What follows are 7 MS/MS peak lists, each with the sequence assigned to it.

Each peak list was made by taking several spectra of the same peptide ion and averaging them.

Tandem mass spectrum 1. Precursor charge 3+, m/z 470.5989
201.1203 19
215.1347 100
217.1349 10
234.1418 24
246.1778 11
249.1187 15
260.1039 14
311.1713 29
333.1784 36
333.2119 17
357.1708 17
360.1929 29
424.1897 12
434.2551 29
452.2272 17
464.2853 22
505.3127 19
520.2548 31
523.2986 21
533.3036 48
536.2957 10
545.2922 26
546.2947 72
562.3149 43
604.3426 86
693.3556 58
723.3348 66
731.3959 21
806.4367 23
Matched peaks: y_2+ at 234.1418, y_3+ at 333.2119, y_4+ at 434.2551, a_5+ at 505.3127, b_5+ at 533.3036, y_5-NH3+ at 545.2922, y_5+ at 562.3149, b_6+ at 604.3426, y_6+ at 693.3556, y_7+ at 806.4367
Proposed peptide: KAAYVALMQTVSK [very high]

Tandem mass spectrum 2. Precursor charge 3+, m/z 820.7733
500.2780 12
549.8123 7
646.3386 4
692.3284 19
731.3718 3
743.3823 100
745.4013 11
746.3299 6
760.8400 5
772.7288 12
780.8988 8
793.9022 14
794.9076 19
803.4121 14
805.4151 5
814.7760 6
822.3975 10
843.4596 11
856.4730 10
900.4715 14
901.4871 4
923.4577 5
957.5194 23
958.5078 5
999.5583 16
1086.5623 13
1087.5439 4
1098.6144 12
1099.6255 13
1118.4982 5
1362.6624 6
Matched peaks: b_9++ at 500.2780, b_10++ at 549.8123, y_5+ at 646.3386, y_12++ at 731.3718, y_6+ at 743.3823, y_13++ at 780.8988, b_14-H2O++ at 793.9022, precursor-H2O+++ at 814.7760, b_7+ at 843.4596, y_7+ at 856.4730, b_8+ at 900.4715, b_8+ iso1 at 901.4871, y_8+ at 957.5194, y_8+ iso1 at 958.5078, b_9+ at 999.5583, y_9+ at 1086.5623, b_10+ at 1098.6144, b_10+ iso1 at 1099.6255, y_11+ at 1362.6624
Proposed peptide: KVTC[Carbamidomethyl]QLLGVVFEETIPEELQK [high]

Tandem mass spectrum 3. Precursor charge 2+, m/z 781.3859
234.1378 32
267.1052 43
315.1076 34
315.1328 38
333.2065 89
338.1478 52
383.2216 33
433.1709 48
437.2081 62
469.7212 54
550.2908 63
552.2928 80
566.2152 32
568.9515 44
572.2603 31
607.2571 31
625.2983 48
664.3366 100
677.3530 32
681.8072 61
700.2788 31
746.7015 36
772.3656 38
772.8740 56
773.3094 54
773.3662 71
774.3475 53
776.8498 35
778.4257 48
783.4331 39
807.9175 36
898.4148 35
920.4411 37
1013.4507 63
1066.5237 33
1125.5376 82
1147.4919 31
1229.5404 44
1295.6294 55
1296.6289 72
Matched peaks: y_2+ at 234.1378, b_2+ at 267.1052, y_3+ at 333.2065, b_3+ at 338.1478, b_4+ at 437.2081, b_5+ at 550.2908, SWYE internal at 566.2152, y_5+ at 625.2983, b_6+ at 664.3366, precursor-H2O++ at 772.3656, precursor-NH3++ at 772.8740, precursor-NH3++ iso1 at 773.3662, y_7+ at 898.4148, y_9+ at 1125.5376, b_10+ at 1229.5404, y_11+ at 1295.6294, y_11+ iso1 at 1296.6289
Proposed peptide: HEAVLNSWYEVSK [very high]

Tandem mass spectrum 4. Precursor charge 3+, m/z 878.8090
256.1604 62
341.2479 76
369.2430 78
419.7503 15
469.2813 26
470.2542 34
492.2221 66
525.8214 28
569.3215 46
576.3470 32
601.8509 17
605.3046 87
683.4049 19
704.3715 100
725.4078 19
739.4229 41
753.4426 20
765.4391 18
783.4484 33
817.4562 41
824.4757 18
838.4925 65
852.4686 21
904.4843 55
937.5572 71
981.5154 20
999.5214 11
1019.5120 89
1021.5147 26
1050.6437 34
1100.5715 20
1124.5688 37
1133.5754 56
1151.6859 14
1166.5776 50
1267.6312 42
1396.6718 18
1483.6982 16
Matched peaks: b_3+ at 256.1604, a_4+ at 341.2479, b_4+ at 369.2430, PSSVV internal at 470.2542, y_4+ at 492.2221, PSSVVV internal at 569.3215, y_5+ at 605.3046, y_6+ at 704.3715, b_8+ at 739.4229, y_7+ at 817.4562, b_9+ at 838.4925, y_8+ at 904.4843, b_10+ at 937.5572, y_9+ at 1019.5120, b_11+ at 1050.6437, y_21-H2O++ at 1124.5688, y_21++ at 1133.5754, b_12+ at 1151.6859, y_10+ at 1166.5776, y_11+ at 1267.6312, y_12+ at 1396.6718, y_13+ at 1483.6982
Proposed peptide: IAAIPSSVVVLTSETFDSIVLDETK [very high]

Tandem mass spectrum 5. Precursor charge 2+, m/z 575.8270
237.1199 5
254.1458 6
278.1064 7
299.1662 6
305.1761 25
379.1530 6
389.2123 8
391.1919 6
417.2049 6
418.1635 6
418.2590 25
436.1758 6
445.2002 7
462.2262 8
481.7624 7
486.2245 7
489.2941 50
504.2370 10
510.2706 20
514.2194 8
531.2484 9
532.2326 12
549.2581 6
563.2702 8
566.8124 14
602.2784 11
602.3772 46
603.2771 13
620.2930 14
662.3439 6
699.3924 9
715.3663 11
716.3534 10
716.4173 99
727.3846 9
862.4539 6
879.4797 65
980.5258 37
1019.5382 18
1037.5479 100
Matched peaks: b_3-H2O+ at 254.1458, YN internal at 278.1064, NLA internal at 299.1662, y_3+ at 305.1761, TYN internal at 379.1530, YNL internal at 391.1919, b_4-H2O+ at 417.2049, y_4+ at 418.2590, GTYN internal at 436.1758, YNLA internal at 462.2262, y_9-H2O++ at 481.7624, y_5+ at 489.2941, y_10-H2O++ at 510.2706, b_5-H2O+ at 531.2484, b_5-NH3+ at 532.2326, b_5+ at 549.2581, precursor-H2O++ at 566.8124, y_6+ at 602.3772, b_6+ at 662.3439, y_7-NH3+ at 699.3924, b_7-H2O+ at 715.3663, b_7-NH3+ at 716.3534, y_7+ at 716.4173, y_8-NH3+ at 862.4539, y_8+ at 879.4797, y_9+ at 980.5258, y_10-H2O+ at 1019.5382, y_10+ at 1037.5479
Proposed peptide: IGTYNLAISAK [very high]
Protein: Methylthioribose-1-phosphate isomerase (IDI2, B6TZD1)
Taxon: Zea mays

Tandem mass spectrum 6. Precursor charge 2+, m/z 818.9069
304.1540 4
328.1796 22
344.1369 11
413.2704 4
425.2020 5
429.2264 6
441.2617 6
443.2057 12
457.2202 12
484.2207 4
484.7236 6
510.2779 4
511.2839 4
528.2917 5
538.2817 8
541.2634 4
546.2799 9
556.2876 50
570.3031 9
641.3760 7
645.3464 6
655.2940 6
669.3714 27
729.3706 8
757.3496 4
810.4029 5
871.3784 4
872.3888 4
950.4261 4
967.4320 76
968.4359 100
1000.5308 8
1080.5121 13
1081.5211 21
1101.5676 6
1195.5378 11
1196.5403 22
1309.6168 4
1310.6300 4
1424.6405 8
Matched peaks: b_3+ at 328.1796, DLD internal at 344.1369, a_4+ at 413.2704, y_3+ at 425.2020, b_4+ at 441.2617, VDLD internal at 443.2057, DLDL internal at 457.2202, y_8++ at 484.7236, a_5+ at 528.2917, b_5-H2O+ at 538.2817, y_9++ at 541.2634, b_5+ at 556.2876, a_6+ at 641.3760, y_5+ at 655.2940, b_6+ at 669.3714, precursor-NH3++ at 810.4029, y_7+ at 871.3784, y_8-H2O+ at 950.4261, y_8+ at 968.4359, y_9+ at 1081.5211, b_11-NH3+ at 1195.5378, y_10+ at 1196.5403, y_11+ at 1309.6168, y_11+ iso1 at 1310.6300, y_12+ at 1424.6405
Proposed peptide: IVDLDLPN[Deamidated]TTESYR [very high]

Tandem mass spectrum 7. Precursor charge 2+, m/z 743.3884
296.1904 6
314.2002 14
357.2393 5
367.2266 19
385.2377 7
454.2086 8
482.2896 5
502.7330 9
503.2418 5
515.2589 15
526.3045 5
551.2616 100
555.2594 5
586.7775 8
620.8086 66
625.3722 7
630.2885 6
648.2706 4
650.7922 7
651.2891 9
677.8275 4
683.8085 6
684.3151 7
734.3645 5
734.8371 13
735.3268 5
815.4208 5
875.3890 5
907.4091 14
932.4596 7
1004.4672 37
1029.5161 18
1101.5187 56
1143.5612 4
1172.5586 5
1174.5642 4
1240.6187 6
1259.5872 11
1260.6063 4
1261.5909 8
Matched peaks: b_3-H2O+ at 296.1904, b_3+ at 314.2002, a_4+ at 357.2393, b_4-H2O+ at 367.2266, b_4+ at 385.2377, y_8++ at 454.2086, b_5+ at 482.2896, y_9++ at 502.7330, y_9++ iso1 at 503.2418, y_10++ at 551.2616, y_11++ at 586.7775, y_12++ at 630.2885, y_13-H2O++ at 677.8275, precursor-H2O++ at 734.3645, y_8+ at 907.4091, y_9+ at 1004.4672, y_10+ at 1101.5187, y_11+ at 1172.5586, y_12+ at 1259.5872, y_12+ iso1 at 1260.6063
Proposed peptide: ILSAPPPAESNSFR [high]

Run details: The specimen is from Zea mays. MS/MS fragmentation: CID.